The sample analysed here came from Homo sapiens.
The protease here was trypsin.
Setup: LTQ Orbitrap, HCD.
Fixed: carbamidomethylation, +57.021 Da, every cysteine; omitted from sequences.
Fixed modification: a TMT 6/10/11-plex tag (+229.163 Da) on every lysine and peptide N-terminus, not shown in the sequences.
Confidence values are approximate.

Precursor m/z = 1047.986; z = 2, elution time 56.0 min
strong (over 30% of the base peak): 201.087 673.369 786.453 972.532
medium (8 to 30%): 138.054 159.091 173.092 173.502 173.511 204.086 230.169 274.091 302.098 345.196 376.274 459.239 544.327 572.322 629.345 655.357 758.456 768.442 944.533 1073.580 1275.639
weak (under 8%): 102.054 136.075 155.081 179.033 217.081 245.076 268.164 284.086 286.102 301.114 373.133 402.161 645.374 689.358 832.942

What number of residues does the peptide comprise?
17 residues.

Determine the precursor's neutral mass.
2093.957 Da, i.e. (m/z − 1.00728) × 2.

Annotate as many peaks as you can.
m/z 345.196: b1 +D
m/z 459.239: b2 +N
m/z 572.322: b3 +L
m/z 673.369: b4 +T
m/z 786.453: b5 +L
m/z 972.532: b6 +W
m/z 1073.580: b7 +T
m/z 1275.639: b9 +SD
m/z 201.087: y2-H2O
m/z 655.357: b4-H2O
m/z 768.442: b5-H2O
m/z 544.327: a3
m/z 645.374: a4
m/z 758.456: a5
m/z 944.533: a6
m/z 217.081: internal-DT
m/z 245.076: internal-DE
m/z 284.086: internal-GDE-H2O
m/z 301.114: internal-QGD
m/z 302.098: internal-GDE
m/z 373.133: internal-GDEA
m/z 402.161: internal-DTQG
m/z 102.054: imm(E)
m/z 159.091: imm(W)
m/z 230.169: intact tag

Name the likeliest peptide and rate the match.
- DNLTLWTSDTQGDEAEA, probability 0.99

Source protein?
14-3-3 protein zeta/delta (YWHAZ, P63104), residues 223 to 239.

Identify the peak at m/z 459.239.
Ion: b2. m/z: 459.239. Corresponds to the first 2 residues (DN), charge 1+.

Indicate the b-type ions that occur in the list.
b1, b2, b3, b4, b5, b6, b7 and b9.

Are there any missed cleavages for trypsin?
Zero missed sites.